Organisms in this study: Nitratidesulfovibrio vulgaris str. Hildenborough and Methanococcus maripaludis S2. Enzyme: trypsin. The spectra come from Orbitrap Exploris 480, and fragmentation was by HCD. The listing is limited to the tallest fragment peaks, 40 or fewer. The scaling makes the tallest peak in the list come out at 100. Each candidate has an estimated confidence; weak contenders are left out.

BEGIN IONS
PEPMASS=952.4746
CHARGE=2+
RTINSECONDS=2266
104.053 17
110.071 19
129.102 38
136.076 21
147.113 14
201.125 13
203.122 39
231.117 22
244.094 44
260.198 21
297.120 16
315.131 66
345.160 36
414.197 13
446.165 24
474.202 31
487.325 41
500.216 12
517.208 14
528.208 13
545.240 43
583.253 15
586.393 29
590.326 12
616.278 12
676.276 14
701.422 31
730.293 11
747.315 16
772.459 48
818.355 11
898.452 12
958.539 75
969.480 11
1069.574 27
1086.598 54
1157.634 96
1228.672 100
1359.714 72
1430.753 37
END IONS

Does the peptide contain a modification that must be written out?
No, none to report.

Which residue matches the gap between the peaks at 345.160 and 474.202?
Gap of 129.042 observed, consistent with residue mass 129.043 for glutamate (E).

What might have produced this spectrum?
MVNEAMAAQWADVNIIK, near certain

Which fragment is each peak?
147.11 is y1, 260.20 is y2, 487.33 is y4, 586.39 is y5, 701.42 is y6, 772.46 is y7, 958.54 is y8, 1086.60 is y9, 1157.63 is y10, 1228.67 is y11, 1359.71 is y12, 1430.75 is y13, 231.12 is b2, 345.16 is b3, 474.20 is b4, 545.24 is b5, 676.28 is b6, 747.32 is b7, 818.36 is b8, 129.10 is y1-H2O, 1069.57 is y9-NH3, 528.21 is b5-NH3, 730.29 is b7-NH3, 203.12 is a2, 244.09 is internal NE, 297.12 is internal NEA-H2O, 315.13 is internal NEA, 414.20 is internal VNEA, 104.05 is Imm-M

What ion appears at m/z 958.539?
m/z 958.539: y8, the last 8 residues (WADVNIIK), charge 1+.

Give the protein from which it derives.
DUF2193 domain-containing protein (MMP0961, Q6LYM9, Methanococcus maripaludis), residues 8 to 24.